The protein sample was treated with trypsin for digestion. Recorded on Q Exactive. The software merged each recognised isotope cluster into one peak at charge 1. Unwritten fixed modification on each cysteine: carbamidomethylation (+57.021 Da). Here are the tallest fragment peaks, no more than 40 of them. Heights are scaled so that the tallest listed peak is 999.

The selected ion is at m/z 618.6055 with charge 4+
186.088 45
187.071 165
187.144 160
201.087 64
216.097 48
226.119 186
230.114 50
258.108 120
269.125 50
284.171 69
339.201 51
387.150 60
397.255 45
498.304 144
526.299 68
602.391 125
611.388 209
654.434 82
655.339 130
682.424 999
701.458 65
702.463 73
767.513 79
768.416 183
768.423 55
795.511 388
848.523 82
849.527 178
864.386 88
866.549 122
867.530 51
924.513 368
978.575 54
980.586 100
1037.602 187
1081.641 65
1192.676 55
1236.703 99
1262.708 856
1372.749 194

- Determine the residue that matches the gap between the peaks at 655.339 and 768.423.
  Measured gap 113.084 versus residue mass 113.084: a match to leucine or isoleucine (L/I).

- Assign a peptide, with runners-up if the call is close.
  1) IRLDLAIANTQPQIGVLEELHK (prob. 0.99)

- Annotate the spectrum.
  682.424 b6
1262.708 y11
795.511 b7
924.513 y8
611.388 b5
1372.749 y12-H2O
1037.602 y9
226.119 internal QP
849.527 b8-NH3
498.304 b4
655.339 y5
866.549 b8
980.586 b9
654.434 a6
767.513 a7
284.171 y2
526.299 y4
1081.641 b10
768.423 y6
1192.676 b11-NH3
339.201 internal PQI
230.114 internal TQ
216.097 internal NT
397.255 y3
186.088 internal AN

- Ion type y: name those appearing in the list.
  y2, y3, y4, y5, y6, y8, y9 and y11.

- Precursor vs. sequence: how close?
  The expected m/z is 618.6050, making the error +0.9 ppm.

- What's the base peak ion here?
  At m/z 682.424 the ion is b6, which denotes the first 6 residues (IRLDLA), charge 1+.

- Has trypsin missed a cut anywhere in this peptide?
  Yes; the enzyme missed 1, after R2.